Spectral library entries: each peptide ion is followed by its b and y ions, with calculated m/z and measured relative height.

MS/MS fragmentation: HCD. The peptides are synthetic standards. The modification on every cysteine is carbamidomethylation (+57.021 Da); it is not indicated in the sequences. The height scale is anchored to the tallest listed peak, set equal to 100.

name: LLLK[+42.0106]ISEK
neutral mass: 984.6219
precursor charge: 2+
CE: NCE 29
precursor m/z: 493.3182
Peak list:
147.113 (6) (y1)
227.175 (32) (b2)
276.155 (2) (y2)
363.187 (14) (y3)
380.234 (15) (y6(2+))
436.776 (8) (y7(2+))
476.271 (20) (y4)
510.365 (2) (b4)
646.377 (33) (y5)
759.461 (100) (y6)
872.545 (23) (y7)

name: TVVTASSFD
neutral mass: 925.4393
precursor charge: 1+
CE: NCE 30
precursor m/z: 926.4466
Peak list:
201.123 (100) (b2)
281.113 (31) (y2)
300.192 (43) (b3)
368.145 (12) (y3)
401.239 (32) (b4)
455.177 (15) (y4)
472.277 (19) (b5)
526.214 (8) (y5)
559.309 (6) (b6)
627.262 (12) (y6)
646.341 (3) (b7)
726.330 (5) (y7)

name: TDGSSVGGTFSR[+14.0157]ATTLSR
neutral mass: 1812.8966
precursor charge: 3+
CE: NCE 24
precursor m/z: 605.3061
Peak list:
217.082 (19) (b2)
274.103 (5) (b3)
361.135 (5) (b4)
448.167 (2) (b5)
526.796 (2) (y9(2+))
547.236 (4) (b6)
577.330 (4) (y5)
605.831 (18) (y11(2+))
634.341 (100) (y12(2+))
683.875 (31) (y13(2+))
727.392 (46) (y14(2+))
770.908 (13) (y15(2+))
799.418 (76) (y16(2+))
856.932 (11) (y17(2+))